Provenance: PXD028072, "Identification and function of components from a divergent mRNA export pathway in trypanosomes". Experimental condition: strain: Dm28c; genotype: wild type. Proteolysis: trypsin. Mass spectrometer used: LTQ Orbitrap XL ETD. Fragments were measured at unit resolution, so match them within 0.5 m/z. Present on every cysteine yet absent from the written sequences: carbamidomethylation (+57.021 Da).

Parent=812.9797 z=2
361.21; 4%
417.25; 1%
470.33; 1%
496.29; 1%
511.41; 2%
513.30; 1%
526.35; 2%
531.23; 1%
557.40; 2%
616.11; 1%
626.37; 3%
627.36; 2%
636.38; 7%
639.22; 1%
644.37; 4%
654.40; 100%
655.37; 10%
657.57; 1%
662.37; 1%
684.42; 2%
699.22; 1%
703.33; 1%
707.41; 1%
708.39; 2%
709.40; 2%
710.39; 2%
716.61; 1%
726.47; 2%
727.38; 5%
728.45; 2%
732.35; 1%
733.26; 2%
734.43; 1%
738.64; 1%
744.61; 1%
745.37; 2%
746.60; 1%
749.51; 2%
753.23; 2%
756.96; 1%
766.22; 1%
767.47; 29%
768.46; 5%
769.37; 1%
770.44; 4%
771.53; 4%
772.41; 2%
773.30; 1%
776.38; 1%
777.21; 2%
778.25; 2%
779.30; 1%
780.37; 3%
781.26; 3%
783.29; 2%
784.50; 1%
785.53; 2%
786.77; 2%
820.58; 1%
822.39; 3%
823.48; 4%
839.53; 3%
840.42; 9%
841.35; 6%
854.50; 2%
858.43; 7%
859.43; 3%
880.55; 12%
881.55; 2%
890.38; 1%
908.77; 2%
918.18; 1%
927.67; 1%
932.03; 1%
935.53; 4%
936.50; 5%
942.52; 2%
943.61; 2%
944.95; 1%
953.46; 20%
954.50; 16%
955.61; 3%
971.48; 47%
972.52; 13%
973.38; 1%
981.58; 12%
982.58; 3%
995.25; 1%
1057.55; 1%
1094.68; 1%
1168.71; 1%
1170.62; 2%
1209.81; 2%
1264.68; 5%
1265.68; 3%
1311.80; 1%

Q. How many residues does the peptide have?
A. Its length is 15 residues.

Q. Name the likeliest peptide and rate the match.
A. NSLTDLTLIPPVLTK
Conf.: 99%

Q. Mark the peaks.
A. 361.21 y3, 654.40 y6, 767.47 y7, 880.55 y8, 981.58 y9, 1209.81 y11, 644.37 b6, 745.37 b7, 858.43 b8, 971.48 b9, 1264.68 b12, 636.38 y6-H2O, 626.37 b6-H2O, 727.38 b7-H2O, 840.42 b8-H2O, 953.46 b9-H2O, 943.61 a9, 655.37 y6 isotope, 728.45 b7-H2O isotope, 768.46 y7 isotope, 859.43 b8 isotope, 881.55 y8 isotope, 972.52 b9 isotope, 982.58 y9 isotope, 1265.68 b12 isotope

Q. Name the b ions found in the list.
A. b6, b7, b8, b9 and b12.